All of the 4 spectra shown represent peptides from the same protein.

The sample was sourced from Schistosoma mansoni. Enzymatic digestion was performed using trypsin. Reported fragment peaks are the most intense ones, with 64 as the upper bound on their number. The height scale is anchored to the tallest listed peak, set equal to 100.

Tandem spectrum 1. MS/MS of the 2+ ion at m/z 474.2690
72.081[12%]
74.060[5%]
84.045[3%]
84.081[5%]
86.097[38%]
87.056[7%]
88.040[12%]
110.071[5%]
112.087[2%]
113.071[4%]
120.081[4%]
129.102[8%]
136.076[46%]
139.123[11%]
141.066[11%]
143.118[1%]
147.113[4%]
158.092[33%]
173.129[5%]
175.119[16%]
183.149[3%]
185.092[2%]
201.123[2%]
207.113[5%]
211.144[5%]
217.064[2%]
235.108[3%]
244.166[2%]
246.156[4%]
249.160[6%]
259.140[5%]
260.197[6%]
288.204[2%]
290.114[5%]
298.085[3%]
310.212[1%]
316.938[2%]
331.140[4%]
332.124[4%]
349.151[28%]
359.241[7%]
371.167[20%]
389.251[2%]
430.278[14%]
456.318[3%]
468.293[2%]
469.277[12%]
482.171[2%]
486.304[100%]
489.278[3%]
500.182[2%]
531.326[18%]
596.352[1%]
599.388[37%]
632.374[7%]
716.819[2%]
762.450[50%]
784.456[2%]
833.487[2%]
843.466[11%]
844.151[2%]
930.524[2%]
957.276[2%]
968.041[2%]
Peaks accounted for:
| m/z | ion |
|---|---|
| 74.060 | imm T |
| 86.097 | imm L/I |
| 87.056 | a1 |
| 112.087 | imm R-NH3 |
| 136.076 | imm Y |
| 158.092 | a2 |
| 175.119 | y1 |
| 183.149 | internal IP-CO |
| 207.113 | internal AY-CO |
| 211.144 | internal IP |
| 235.108 | internal AY |
| 259.140 | y2-NH3 |
| 331.140 | b3-H2O |
| 332.124 | b3-NH3 |
| 349.151 | b3 |
| 389.251 | y3 |
| 468.293 | y4-H2O |
| 469.277 | y4-NH3 |
| 486.304 | y4 |
| 599.388 | y5 |
| 762.450 | y6 |
| 833.487 | y7 |
Match: NAYIPLTR
How sure: secure

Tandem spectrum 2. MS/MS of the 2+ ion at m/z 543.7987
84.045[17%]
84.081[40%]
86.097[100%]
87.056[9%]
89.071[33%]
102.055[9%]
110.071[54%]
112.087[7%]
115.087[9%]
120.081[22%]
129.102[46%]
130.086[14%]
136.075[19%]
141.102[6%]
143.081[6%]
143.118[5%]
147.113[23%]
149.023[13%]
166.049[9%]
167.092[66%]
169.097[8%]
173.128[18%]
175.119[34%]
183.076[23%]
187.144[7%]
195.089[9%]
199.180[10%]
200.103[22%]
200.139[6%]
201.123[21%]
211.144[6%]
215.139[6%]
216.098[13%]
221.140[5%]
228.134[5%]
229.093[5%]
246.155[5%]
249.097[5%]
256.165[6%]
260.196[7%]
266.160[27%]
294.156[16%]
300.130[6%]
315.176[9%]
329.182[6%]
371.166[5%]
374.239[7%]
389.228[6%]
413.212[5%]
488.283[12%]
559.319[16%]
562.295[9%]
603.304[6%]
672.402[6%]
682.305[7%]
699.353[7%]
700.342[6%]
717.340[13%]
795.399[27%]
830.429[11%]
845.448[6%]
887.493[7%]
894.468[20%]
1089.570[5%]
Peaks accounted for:
| m/z | ion |
|---|---|
| 84.045 | imm Q-NH3 |
| 84.081 | imm K-NH3 |
| 86.097 | imm L/I |
| 87.056 | imm N |
| 129.102 | y1-H2O |
| 130.086 | y1-NH3 |
| 147.113 | y1 |
| 183.076 | b2-NH3 |
| 200.103 | b2 |
| 260.196 | y2 |
| 300.130 | internal ANN |
| 329.182 | internal TNL |
| 374.239 | y3 |
| 413.212 | internal NLAN |
| 488.283 | y4 |
| 559.319 | y5 |
| 672.402 | y6 |
| 887.493 | y8 |
Match: AQTNLANNLK
How sure: secure

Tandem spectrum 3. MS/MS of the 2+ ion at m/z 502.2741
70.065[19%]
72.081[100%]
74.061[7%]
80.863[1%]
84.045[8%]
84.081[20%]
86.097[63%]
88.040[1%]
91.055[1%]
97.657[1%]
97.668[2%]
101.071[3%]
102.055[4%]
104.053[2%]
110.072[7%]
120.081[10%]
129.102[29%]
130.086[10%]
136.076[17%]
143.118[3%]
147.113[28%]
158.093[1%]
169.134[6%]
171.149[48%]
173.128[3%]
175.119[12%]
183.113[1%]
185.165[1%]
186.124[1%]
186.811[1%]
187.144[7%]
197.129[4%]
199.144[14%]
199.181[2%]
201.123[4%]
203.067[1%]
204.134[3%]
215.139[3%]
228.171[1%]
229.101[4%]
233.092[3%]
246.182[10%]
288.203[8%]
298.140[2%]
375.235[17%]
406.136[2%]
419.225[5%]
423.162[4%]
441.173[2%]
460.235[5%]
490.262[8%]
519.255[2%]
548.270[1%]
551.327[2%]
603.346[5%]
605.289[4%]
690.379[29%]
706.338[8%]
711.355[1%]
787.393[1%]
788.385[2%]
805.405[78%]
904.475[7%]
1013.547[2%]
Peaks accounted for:
| m/z | ion |
|---|---|
| 72.081 | imm V |
| 86.097 | imm L/I |
| 88.040 | imm D |
| 158.093 | y1-NH3 |
| 171.149 | a2 |
| 173.128 | internal SL-CO |
| 175.119 | y1 |
| 183.113 | internal SL-H2O |
| 199.144 | b2 |
| 201.123 | internal SL |
| 203.067 | internal DS |
| 288.203 | y2 |
| 375.235 | y3 |
| 490.262 | y4 |
| 603.346 | y5 |
| 690.379 | y6 |
| 787.393 | y7-H2O |
| 788.385 | y7-NH3 |
| 805.405 | y7 |
| 904.475 | y8 |
Match: VVDSLDSIR
How sure: secure

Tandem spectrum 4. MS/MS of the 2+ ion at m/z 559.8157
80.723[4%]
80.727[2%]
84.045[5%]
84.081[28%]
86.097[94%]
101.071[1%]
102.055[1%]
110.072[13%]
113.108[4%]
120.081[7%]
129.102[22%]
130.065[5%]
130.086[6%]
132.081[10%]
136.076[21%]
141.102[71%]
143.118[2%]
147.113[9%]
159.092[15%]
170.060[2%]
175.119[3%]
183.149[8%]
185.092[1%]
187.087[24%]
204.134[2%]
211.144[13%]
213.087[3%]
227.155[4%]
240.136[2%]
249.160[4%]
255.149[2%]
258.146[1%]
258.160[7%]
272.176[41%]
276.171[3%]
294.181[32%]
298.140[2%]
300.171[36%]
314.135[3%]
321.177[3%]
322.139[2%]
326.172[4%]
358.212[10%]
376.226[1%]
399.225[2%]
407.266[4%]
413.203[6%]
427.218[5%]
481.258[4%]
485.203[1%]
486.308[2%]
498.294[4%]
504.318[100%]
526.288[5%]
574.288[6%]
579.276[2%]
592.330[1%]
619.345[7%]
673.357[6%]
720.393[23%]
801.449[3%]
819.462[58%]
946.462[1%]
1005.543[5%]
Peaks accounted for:
| m/z | ion |
|---|---|
| 84.081 | imm K-NH3 |
| 86.097 | imm L/I |
| 120.081 | imm F |
| 129.102 | y1-H2O |
| 130.086 | y1-NH3 |
| 147.113 | y1 |
| 159.092 | imm W |
| 183.149 | internal PL-CO |
| 185.092 | internal DP-CO |
| 211.144 | internal PL |
| 213.087 | internal DP |
| 272.176 | a2 |
| 276.171 | y2-H2O |
| 294.181 | y2 |
| 300.171 | b2 |
| 314.135 | internal TDP |
| 326.172 | internal DPL |
| 358.212 | internal PLF |
| 407.266 | y3 |
| 413.203 | internal VTDP |
| 427.218 | internal TDPL |
| 486.308 | y4-H2O |
| 504.318 | y4 |
| 619.345 | y5 |
| 720.393 | y6 |
| 801.449 | y7-H2O |
| 819.462 | y7 |
| 1005.543 | y8 |
Match: LWVTDPLFK
How sure: secure

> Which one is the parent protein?
Transmembrane protein (A0A3Q0KSY7).

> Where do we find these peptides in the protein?
VVDSLDSIR (38-46), NAYIPLTR (58-65), AQTNLANNLK (386-395), LWVTDPLFK (544-552).

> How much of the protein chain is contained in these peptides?
Coverage: 36 of 564 residues, 6%.